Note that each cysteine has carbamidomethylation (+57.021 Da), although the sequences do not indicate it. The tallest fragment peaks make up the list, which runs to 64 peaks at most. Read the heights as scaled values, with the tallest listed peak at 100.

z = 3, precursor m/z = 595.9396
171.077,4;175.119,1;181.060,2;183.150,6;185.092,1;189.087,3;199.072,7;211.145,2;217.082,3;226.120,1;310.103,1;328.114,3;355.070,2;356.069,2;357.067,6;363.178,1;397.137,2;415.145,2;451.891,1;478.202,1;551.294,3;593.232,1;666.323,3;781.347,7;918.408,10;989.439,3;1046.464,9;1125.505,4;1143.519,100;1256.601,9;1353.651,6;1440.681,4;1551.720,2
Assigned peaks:
* 175.119 = y1
* 551.294 = y4
* 666.323 = y5
* 781.347 = y6
* 918.408 = y7
* 989.439 = y8
* 1046.464 = y9
* 1143.519 = y10
* 1256.601 = y11
* 1353.651 = y12
* 1440.681 = y13
* 217.082 = b2
* 1125.505 = y10-18
* 1551.720 = y14-18
* 199.072 = b2-18
* 328.114 = b3-18
* 415.145 = b4-18
* 189.087 = a2
* 183.150 = internal PL-28
* 185.092 = internal SP
* 211.145 = internal PL
* 226.120 = internal PGA
* 363.178 = internal PGAH
* 478.202 = internal PGAHD
* 593.232 = internal PGAHDD
Putative peptide: ESESPLPGAHDDYVNR
Reliability: 99%
Lower-ranked matches: none found
PTMs: none | Calculated monoisotopic mass: 1784.7966 Da | Precursor mass error: +0.2 ppm | Bond coverage: 12 of 15 | Neutral mass: 1784.797 Da | Order not fixed by the main ion series: E1-S2, Y13-N15

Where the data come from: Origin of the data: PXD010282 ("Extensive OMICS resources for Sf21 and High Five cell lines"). Species in the dataset: Spodoptera frugiperda and Trichoplusia ni. Experimental condition: strain: High Five; material: cells; extract: tryptic peptides, high pH reversed-phase prefractionated; method: MaxQuant Andromeda peak list, HCD FTMS. Cleaved with trypsin. Note that fragments of known charge are reported as if singly charged.